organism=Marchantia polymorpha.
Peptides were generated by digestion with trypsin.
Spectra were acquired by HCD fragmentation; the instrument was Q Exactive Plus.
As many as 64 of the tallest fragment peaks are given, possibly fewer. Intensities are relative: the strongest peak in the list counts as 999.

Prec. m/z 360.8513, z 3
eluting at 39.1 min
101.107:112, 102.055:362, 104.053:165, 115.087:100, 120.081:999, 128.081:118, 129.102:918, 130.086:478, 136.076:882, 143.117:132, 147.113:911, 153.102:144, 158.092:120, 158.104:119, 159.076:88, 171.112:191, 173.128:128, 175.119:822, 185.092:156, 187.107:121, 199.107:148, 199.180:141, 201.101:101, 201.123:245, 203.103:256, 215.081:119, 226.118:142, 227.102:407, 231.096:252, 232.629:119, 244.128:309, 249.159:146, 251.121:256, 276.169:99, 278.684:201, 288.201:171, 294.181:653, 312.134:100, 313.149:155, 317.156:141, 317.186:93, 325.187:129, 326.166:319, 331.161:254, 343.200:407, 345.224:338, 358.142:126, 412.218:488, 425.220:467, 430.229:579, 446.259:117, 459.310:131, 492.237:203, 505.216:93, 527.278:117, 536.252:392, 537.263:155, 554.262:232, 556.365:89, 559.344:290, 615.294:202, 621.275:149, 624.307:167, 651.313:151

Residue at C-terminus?
Residue: lysine (K).

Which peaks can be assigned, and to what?
y1 147.11
y2 294.18
y3 425.22
y4 554.26
y5 651.31
y5++ 326.17
b2 244.13
b3 343.20
b4 430.23
b5 527.28
y1-H2O 129.10
y1-NH3 130.09
y2-H2O 276.17
y4-H2O 536.25
y5-H2O++ 317.16
b2-H2O 226.12
b2-NH3 227.10
b3-H2O 325.19
b4-H2O 412.22
a1 101.11
internal SP 185.09
internal VS 187.11
internal PEM 358.14
imm E 102.06
imm M 104.05
imm F 120.08

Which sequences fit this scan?
#1 KDVSPEMFK: 0.99

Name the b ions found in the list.
b2, b3, b4 and b5.

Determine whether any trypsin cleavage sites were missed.
Total missed: 1 (after K1).

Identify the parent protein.
Phosphomannomutase (Mp_3g15520, A0AAF6B146), residues 73 to 81 (not unique: other genes encoding it, 1).